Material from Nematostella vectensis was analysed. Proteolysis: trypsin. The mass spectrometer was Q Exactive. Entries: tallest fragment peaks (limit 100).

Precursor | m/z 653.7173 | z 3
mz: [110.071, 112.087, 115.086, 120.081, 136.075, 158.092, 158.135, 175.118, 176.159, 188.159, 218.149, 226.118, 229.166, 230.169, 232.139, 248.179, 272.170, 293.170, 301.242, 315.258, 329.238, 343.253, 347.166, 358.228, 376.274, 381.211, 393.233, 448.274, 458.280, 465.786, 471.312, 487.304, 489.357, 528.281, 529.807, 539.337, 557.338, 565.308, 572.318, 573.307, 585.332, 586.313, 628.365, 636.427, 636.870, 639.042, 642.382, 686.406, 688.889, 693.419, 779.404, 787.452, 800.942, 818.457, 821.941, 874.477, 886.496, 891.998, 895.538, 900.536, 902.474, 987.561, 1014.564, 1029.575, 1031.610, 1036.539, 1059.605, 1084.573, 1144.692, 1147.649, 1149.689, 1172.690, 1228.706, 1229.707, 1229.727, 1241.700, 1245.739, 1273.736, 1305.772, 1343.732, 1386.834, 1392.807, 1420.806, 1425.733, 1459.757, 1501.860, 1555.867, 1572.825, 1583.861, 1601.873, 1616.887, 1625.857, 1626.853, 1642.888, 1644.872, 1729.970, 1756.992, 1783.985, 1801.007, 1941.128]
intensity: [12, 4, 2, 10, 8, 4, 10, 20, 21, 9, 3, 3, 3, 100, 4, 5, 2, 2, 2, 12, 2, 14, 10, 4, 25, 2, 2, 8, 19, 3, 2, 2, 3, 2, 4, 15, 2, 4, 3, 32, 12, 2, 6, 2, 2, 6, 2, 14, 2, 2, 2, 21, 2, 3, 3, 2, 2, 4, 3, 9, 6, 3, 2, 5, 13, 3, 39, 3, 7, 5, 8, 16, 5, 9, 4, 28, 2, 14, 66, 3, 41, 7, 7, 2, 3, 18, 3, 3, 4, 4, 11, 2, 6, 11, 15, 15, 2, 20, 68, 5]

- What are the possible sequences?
  [TMT6plex]-IDDK[TMT6plex]EITFYK[TMT6plex] (99%)

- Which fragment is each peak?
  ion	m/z
imm. F	120.081
imm. Y	136.075
whole tag	230.169
a(1)+	315.258
b(1)+	343.253
y(1)+	376.274
b(2)+	458.280
b(4)++	465.786
y(2)+	539.337
b(3)+	573.307
b(7)-H2O++	628.365
y(3)+	686.406
y(4)+	787.452
y(5)+	900.536
y(6)+	1029.575
a(5)+	1031.610
b(5)+	1059.605
a(6)+	1144.692
b(6)+	1172.690
a(7)+	1245.739
b(7)+	1273.736
y(7)+	1386.834
a(8)+	1392.807
b(8)+	1420.806
y(8)+	1501.860
a(9)+	1555.867
b(9)+	1583.861
y(9)+	1616.887

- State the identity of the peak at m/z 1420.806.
  Ion: b(8)+. m/z: 1420.806. Corresponds to the first 8 residues (IDDKEITF), charge 1+.

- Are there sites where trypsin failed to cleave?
  Total missed: 1 (after K4).

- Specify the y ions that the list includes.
  y1, y2, y3, y4, y5, y6, y7, y8 and y9.